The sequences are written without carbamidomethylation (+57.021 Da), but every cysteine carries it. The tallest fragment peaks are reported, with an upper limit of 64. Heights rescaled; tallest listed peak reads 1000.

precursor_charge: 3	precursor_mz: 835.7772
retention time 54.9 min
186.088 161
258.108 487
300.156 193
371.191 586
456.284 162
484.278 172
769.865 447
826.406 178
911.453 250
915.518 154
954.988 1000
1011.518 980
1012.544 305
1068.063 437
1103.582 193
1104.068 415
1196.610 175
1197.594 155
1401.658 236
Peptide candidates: {"IGEALLSGLLHGGHEAGDLLFTER": "90%"}
Elemental formula: C111H177N31O35 | Calculated monoisotopic mass: 2504.3023 Da | From protein: Pyrroline-5-carboxylate reductase (proC, A0A9R0U5X6) | Location: 12-35 | Species: Amycolatopsis mediterranei | Residues whose order the peaks leave open: G2-E3, G8-L9, G12-R24
Matched peaks: internal GEA 258.108 | b3 300.156 | b4 371.191 | b5 484.278 | y14(2+) 769.865 | y15(2+) 826.406 | y17(2+) 911.453 | y18(2+) 954.988 | y19(2+) 1011.518 | y20(2+) 1068.063 | y21(2+) 1103.582 | y23(2+) 1196.610 | y13 1401.658

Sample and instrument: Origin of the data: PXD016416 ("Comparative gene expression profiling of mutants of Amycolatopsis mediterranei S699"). organism=Amycolatopsis mediterranei S699. Recorded for this sample: material: cells. Enzyme used for proteolysis: trypsin. The data come from Q Exactive.